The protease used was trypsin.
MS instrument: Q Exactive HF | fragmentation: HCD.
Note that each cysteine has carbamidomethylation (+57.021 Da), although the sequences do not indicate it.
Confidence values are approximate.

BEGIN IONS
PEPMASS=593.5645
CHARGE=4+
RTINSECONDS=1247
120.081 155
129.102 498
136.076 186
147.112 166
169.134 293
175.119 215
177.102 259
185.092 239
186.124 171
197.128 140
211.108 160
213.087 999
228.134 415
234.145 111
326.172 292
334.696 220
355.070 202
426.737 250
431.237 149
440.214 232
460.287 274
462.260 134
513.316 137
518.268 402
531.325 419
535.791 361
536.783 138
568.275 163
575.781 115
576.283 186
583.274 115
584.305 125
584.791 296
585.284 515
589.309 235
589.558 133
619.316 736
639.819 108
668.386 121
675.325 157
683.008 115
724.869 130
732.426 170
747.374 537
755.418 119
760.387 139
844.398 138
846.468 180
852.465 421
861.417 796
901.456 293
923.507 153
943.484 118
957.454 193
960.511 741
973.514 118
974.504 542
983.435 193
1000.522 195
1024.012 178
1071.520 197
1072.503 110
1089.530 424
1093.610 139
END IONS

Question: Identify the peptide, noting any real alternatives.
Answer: KPVTEAQNCHLAVAPSHAVVSR
Confidence: 0.99
Alternatives: -

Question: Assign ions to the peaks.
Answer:
ion	m/z
y8	852.465
y5	531.325
y4	460.287
y8(2+)	426.737
prec-NH3(4+)	589.309
y6(2+)	334.696
y1	175.119
y19(2+)	1024.012
y9	923.507
y11	1093.610
b14(2+)	760.387
y5-H2O	513.316
y9(2+)	462.260
prec-NH3(4+)+i	589.558
b13(2+)	724.869
y6	668.386
y7	755.418
y19(3+)	683.008
b10(2+)	583.274
b11(2+)	639.819

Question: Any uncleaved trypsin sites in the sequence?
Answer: No, none.

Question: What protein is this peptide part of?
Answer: Lactotransferrin (LTF, P14632), residues 594 to 615; number of other genes with the same peptide: 4.

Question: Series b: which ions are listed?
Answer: b10, b11, b13 and b14.

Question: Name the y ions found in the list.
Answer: y1, y4, y5, y6, y7, y8, y9, y11 and y19.